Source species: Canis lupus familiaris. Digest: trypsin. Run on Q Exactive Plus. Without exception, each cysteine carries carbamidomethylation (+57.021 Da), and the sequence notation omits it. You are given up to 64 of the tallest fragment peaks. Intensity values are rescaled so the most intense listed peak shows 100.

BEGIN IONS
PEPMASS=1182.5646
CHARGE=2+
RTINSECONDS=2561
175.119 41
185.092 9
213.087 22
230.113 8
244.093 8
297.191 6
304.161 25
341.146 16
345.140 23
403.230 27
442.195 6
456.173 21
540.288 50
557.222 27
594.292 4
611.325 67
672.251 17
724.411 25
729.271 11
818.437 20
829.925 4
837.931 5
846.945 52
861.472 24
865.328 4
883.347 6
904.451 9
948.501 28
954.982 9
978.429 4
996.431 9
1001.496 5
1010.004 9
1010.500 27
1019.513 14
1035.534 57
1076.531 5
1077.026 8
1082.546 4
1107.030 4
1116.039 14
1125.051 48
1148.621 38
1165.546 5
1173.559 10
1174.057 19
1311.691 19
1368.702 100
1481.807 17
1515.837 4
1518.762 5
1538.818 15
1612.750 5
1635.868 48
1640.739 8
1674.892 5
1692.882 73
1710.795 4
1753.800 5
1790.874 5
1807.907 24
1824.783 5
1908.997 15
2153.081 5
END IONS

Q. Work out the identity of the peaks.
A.
175.119 y1
185.092 a2
213.087 b2
230.113 int. QT
244.093 int. DQ
304.161 y2
341.146 int. PDQ
345.140 int. DQT
403.230 y3
442.195 int. PDQT
456.173 b4
540.288 y4
557.222 b5
594.292 y5-NH3
611.325 y5
672.251 b6
724.411 y6
729.271 b7
818.437 y15²⁺
837.931 y16-H2O²⁺
846.945 y16²⁺
861.472 y7
865.328 b9-H2O
883.347 b9
904.451 y17²⁺
948.501 y8
954.982 y18²⁺
978.429 b10-H2O
996.431 b10
1010.004 y19-H2O²⁺
1010.500 y19-NH3²⁺
1035.534 y9
1076.531 y20²⁺
1077.026 y20²⁺+i
1116.039 y21-H2O²⁺
1125.051 y21²⁺
1148.621 y10
1173.559 prec-H2O²⁺
1174.057 prec-NH3²⁺
1311.691 y11
1368.702 y12
1481.807 y13
1538.818 y14
1635.868 y15
1640.739 b16
1674.892 y16-H2O
1692.882 y16
1753.800 b17
1790.874 y17-NH3
1807.907 y17

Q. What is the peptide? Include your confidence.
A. DPDQTDGPGLGYLSSHIAHVER
Assignment confidence: 98%
Competing matches: none